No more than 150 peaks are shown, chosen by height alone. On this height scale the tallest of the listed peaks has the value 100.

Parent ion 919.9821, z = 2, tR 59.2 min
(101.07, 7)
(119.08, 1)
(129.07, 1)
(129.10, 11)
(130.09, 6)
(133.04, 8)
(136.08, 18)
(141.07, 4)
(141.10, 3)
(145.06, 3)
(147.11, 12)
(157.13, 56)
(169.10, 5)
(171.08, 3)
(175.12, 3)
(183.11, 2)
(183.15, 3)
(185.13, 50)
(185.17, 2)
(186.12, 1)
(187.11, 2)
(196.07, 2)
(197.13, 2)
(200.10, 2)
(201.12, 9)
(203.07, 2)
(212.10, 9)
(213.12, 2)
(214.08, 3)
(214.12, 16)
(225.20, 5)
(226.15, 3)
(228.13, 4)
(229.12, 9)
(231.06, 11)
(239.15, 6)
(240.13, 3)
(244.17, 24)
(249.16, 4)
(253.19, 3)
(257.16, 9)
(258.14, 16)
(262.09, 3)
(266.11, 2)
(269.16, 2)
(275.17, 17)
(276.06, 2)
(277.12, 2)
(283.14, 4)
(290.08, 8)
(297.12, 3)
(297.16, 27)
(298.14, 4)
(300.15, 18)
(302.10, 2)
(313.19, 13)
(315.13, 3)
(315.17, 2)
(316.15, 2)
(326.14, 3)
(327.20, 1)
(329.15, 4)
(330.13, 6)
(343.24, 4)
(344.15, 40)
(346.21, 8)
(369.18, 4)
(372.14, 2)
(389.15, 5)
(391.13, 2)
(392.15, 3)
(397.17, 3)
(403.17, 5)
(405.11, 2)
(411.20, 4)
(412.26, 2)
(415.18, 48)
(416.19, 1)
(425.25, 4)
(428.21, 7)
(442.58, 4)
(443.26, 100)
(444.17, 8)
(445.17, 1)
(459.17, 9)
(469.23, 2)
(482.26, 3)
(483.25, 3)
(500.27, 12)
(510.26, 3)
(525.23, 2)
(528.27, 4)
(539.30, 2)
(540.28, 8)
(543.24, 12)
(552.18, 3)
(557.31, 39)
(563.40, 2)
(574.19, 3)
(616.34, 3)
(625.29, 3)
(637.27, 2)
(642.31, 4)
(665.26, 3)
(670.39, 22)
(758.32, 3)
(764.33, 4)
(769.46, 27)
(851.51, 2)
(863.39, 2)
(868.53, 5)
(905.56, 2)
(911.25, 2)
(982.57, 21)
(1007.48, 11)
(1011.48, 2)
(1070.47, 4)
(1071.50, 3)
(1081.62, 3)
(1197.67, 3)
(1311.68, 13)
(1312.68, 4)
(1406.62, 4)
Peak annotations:
443.26,y4+
157.13,a2+
185.13,b2+
415.18,b4+
344.15,internal LDD
557.31,y5+
769.46,y7+
297.16,internal PAQ
670.39,y6+
982.57,y9+
300.15,b3+
275.17,y2+
214.12,internal VN
258.14,y2-NH3+
313.19,internal VNV
1311.68,y12+
147.11,y1+
500.27,a5+
231.06,internal DD
129.10,y1-H2O+
201.12,internal LD-CO
229.12,internal LD
212.10,internal NP
257.16,y2-H2O+
459.17,internal DDID
444.17,internal DDVN
540.28,y5-NH3+
346.21,y3+
101.07,Imm-Q
428.21,internal DVNV
130.09,y1-NH3+
330.13,internal DDV
169.10,internal PA
868.53,y8+
411.20,internal NPAQ
329.15,internal DVN
283.14,internal NPA
228.13,internal IN
528.27,b5+
425.25,y4-H2O+
397.17,b4-H2O+
141.10,internal PA-CO
758.32,b7+
625.29,b6-H2O+
510.26,b5-H2O+
200.10,internal AQ
203.07,internal DD-CO
327.20,internal VIN
186.12,internal VN-CO
416.19,b4+ isotope
Matches: {"ALDDIDDVNVVINPAQK": "99%"}
Modified residues: none
Bond coverage: 14 of 16
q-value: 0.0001
Protein match: Flagellar M-ring protein FliF (HMPREF9195_02248, A0AA87TE27)
Observed mass: 1837.950 Da
Order not fixed by the main ion series: A1-L2

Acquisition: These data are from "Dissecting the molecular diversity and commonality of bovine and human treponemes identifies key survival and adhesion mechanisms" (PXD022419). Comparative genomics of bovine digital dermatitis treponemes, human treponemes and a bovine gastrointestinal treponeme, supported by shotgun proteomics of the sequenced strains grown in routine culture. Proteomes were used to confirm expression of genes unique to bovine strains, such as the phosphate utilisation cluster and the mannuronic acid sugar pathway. Conditions of this sample: organism: Treponema sp. T19; material: cell pellet. Proteins were cut into peptides with trypsin. The instrument in this experiment was Q Exactive.